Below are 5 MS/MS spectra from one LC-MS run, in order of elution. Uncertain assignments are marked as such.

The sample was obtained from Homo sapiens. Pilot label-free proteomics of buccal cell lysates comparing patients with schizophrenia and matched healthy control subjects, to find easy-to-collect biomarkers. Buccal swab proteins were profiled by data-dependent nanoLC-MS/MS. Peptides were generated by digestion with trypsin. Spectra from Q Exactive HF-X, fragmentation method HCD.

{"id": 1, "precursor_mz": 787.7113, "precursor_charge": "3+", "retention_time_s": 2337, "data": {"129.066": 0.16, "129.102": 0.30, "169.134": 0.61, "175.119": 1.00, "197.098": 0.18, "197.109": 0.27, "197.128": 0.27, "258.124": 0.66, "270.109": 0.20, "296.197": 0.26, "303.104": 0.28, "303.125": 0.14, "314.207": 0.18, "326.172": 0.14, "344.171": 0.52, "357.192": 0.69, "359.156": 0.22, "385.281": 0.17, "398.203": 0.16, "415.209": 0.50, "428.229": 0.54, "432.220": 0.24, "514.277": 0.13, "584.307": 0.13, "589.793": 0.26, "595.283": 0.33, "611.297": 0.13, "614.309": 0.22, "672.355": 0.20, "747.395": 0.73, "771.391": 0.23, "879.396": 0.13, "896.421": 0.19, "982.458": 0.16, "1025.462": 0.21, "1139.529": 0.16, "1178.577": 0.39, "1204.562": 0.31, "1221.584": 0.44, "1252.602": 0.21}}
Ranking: {"GAEAAN(+0.98)VTGPDGVPVEGSRYAADR as its M+1 isotope": "45%"}
Fragment ions: 129.066 b2; 175.119 y1; 432.220 y4; 595.283 y5

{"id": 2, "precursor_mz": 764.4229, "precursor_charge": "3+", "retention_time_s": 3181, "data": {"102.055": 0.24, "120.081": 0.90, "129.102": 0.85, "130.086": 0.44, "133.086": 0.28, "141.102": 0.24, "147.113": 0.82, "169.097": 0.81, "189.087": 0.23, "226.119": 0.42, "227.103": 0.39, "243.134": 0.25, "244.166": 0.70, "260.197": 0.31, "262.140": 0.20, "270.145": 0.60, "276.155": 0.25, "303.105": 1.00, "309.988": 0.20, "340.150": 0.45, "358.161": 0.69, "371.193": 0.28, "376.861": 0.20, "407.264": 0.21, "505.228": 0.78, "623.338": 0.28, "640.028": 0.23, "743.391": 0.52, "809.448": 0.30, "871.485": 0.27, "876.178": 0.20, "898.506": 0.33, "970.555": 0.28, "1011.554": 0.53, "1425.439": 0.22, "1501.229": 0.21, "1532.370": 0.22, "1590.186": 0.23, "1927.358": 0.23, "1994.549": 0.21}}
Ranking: {"PATPEIQEIVDKVKPQLEEK": "90%"}
Fragment ions: 102.055 immonium E; 129.102 y1-H2O; 130.086 y1-NH3; 141.102 a2; 147.113 y1; 169.097 b2; 270.145 b3; 276.155 y2; 371.193 internal EIQ; 743.391 y6; 871.485 y7; 898.506 y15²⁺; 970.555 y8; 1011.554 y17²⁺

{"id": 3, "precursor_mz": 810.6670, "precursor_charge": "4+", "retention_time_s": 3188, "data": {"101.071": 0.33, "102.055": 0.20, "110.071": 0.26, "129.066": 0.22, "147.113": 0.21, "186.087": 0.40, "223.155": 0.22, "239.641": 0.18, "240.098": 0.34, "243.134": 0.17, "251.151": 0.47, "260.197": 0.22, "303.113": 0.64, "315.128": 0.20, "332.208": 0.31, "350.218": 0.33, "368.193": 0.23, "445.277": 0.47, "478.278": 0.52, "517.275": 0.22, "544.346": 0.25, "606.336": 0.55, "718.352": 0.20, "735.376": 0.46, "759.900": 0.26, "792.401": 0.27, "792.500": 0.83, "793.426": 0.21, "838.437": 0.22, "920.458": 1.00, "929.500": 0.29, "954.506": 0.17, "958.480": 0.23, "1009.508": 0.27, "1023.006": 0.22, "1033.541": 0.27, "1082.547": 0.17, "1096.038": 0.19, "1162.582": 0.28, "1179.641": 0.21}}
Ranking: {"HLVQQEGQLEQQERQ(+0.98)VEHLEQQVGQLK": "30%", "HLVQQEGQLEQQ(+0.98)ERQVEHLEQQVGQLK": "25%", "HLVQQEGQLEQ(+0.98)QERQVEHLEQQVGQLK": "15%", "HLVQQEGQLEQQERQVEHLEQQVGQLK as its M+1 isotope": "15%"}
Fragment ions (top candidate): 101.071 immonium Q; 102.055 immonium E; 110.071 immonium H; 147.113 y1; 186.087 internal GQ; 223.155 a2; 239.641 b4²⁺; 243.134 internal LE; 251.151 b2; 260.197 y2; 315.128 internal QEG; 332.208 b3-H2O; 350.218 b3; 368.193 b6²⁺; 445.277 y4; 478.278 b4; 517.275 b9²⁺; 544.346 y5; 606.336 b5; 718.352 b6-NH3; 735.376 b6; 759.900 y13-H2O²⁺; 792.401 b7; 838.437 y14-NH3²⁺; 920.458 b8; 929.500 y8; 1033.541 b9; 1162.582 b10; 1179.641 y10

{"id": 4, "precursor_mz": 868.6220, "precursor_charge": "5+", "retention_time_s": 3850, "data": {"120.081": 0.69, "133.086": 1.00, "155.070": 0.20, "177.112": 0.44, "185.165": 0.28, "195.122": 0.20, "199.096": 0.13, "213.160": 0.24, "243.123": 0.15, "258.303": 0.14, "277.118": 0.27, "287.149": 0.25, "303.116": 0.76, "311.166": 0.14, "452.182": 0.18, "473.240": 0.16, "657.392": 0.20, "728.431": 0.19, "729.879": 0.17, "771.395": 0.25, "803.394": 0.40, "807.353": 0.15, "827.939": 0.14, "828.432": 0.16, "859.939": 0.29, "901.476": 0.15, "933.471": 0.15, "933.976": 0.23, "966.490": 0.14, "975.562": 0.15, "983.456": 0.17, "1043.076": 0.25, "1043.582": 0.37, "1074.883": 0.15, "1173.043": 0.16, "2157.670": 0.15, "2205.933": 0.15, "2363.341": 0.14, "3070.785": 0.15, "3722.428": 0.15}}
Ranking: {"VIEHIM(+15.99)EDLDTNADKQLSFEEFIMLM(+31.99)ARLTWASHEK": "20%", "VIEHIM(+15.99)EDLDTNADKQLSFEEFIMLMARLTW(+31.99)ASHEK": "10%", "VIEHIM(+15.99)EDLDTNADKQLSFEEFIM(+31.99)LMARLTWASHEK": "5%"}
Fragment ions (top candidate): 120.081 immonium F; 185.165 a2; 213.160 b2; 803.394 y13²⁺; 859.939 y14²⁺; 933.471 y15²⁺; 933.976 y15²⁺ isotope; 983.456 b8; 1173.043 b20²⁺

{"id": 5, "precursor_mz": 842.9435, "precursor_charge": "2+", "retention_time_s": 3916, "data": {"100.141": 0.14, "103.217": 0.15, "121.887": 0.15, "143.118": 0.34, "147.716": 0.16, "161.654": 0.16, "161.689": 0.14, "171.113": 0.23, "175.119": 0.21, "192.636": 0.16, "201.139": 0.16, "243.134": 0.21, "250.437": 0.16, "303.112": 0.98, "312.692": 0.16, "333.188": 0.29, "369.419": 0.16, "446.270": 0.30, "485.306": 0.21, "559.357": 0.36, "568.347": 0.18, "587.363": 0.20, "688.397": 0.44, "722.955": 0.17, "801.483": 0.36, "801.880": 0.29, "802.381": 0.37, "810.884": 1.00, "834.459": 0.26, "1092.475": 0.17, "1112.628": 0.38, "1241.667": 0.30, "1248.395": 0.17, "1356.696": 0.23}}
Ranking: {"GLGTDEDT(-18.01)LIEILASR": "45%", "GLGTDED(-18.01)TLIEILASR": "45%"}
Fragment ions (top candidate): 143.118 a2; 171.113 b2; 175.119 y1; 333.188 y3; 446.270 y4; 559.357 y5; 688.397 y6; 801.483 y7; 1112.628 y10; 1241.667 y11; 1356.696 y12